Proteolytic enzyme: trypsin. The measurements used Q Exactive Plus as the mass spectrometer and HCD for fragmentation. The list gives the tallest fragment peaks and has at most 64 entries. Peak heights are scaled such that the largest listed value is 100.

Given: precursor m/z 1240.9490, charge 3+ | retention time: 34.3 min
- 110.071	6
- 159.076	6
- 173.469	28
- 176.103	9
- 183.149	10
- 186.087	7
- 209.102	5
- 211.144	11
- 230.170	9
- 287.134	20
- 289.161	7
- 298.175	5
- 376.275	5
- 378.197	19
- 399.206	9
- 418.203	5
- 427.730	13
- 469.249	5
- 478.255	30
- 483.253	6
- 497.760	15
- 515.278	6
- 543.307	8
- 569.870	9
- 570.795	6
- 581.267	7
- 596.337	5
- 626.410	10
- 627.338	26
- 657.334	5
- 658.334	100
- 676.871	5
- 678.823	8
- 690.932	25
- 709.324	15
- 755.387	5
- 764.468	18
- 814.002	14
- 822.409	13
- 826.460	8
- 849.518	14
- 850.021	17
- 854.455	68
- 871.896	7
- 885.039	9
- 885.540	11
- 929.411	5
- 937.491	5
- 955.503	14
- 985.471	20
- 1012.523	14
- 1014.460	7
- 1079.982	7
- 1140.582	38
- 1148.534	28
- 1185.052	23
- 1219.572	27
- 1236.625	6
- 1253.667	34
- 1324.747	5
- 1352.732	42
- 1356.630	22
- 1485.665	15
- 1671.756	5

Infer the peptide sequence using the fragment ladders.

From precursor m/z 1240.9490 and charge 3+, the neutral mass comes to 3719.825 Da.

y ladder, starting at 19.018 for water plus a proton, read from the C-terminus:
y2 289.161: +270.143 = a gap that fits N + R (order open)
y3 418.203: +129.042 = E
y4 581.267: +163.064 = Y
y5 709.324: +128.057 = Q
y6 822.409: +113.085 = L/I
y7 985.471: +163.062 = Y
y8 1148.534: +163.063 = Y
y9 1219.572: +71.038 = A
y10 1356.630: +137.058 = H
y11 1485.665: +129.035 = E
y12 1671.756: +186.091 = W
From the final y ion to the full peptide (MH+): 2049.08 = an unresolved gap

Reading the b ions from the N-terminus, with a proton (1.007) as the start:
b? 543.307: +542.300 = an unresolved gap
b? 658.334: +115.027 = D
b? 755.387: +97.053 = P
b? 854.455: +99.068 = V
b? 955.503: +101.048 = T
b? 1012.523: +57.020 = G
b? 1140.582: +128.059 = Q
b? 1253.667: +113.085 = L/I
b? 1352.732: +99.065 = V

Joining the ladders at b 1352.732 and y 1671.756: 697.35 = an unresolved gap

These steps get as far as <gap 542.300>DPVTGQLV<gap 697.35>WEHAYYLQYE<gap 270.143>, leaving the gaps open. I and L are not distinguished.

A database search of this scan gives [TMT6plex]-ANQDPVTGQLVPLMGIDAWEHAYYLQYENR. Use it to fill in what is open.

Gap 542.300 -> [TMT6plex]-ANQ (542.302)
Gap 697.35 -> PLMGIDA (697.347)
Gap 270.143 -> NR (270.144)
The peptide's calculated mass is 3719.825 Da.

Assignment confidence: secure, 99%
Labelled peaks: 110.07 -> immonium H, 159.08 -> internal TG, 183.15 -> internal PL-CO, 186.09 -> internal GQ, 209.10 -> internal HA, 211.14 -> internal PL, 230.17 -> cleaved tag, 287.13 -> internal TGQ, 289.16 -> y2, 298.18 -> internal PVT, 399.21 -> internal PLMG, 418.20 -> y3, 483.25 -> internal PVTGQ, 543.31 -> b3, 581.27 -> y4, 596.34 -> internal PVTGQL, 658.33 -> b4, 678.82 -> y10(2+), 709.32 -> y5, 755.39 -> b5, 822.41 -> y6, 826.46 -> a6, 854.46 -> b6, 871.90 -> y13(2+), 929.41 -> y14(2+), 937.49 -> b7-H2O, 955.50 -> b7, 985.47 -> y7, 1012.52 -> b8, 1014.46 -> y16(2+), 1079.98 -> y17(2+), 1140.58 -> b9, 1148.53 -> y8, 1185.05 -> y19(2+), 1219.57 -> y9, 1253.67 -> b10, 1324.75 -> a11, 1352.73 -> b11, 1356.63 -> y10, 1485.67 -> y11, 1671.76 -> y12